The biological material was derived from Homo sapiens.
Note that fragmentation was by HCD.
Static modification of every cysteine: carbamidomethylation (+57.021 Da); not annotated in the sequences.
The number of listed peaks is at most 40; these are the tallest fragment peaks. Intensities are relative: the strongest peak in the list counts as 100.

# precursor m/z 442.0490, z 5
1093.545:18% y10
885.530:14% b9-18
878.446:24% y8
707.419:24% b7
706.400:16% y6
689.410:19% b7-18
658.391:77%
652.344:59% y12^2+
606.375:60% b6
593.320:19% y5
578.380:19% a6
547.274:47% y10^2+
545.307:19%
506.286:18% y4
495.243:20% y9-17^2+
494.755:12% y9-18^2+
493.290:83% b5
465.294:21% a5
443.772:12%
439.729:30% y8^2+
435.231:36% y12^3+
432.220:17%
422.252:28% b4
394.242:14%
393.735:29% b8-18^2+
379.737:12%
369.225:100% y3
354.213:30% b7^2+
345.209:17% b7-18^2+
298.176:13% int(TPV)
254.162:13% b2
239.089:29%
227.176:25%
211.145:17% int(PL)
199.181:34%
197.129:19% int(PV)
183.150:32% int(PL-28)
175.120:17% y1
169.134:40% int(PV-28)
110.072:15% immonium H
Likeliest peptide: RPPAALTPVPLSQGDLSHPPR [high]
Mods: none
Molecular formula: C98H160N30O28
Bond coverage: 13 of 20
Measured neutral mass: 2205.209 Da
Order not fixed by the main ion series: R1-P2, P3-A4, P8-V9, P10-L11, S12-Q13, G14-D15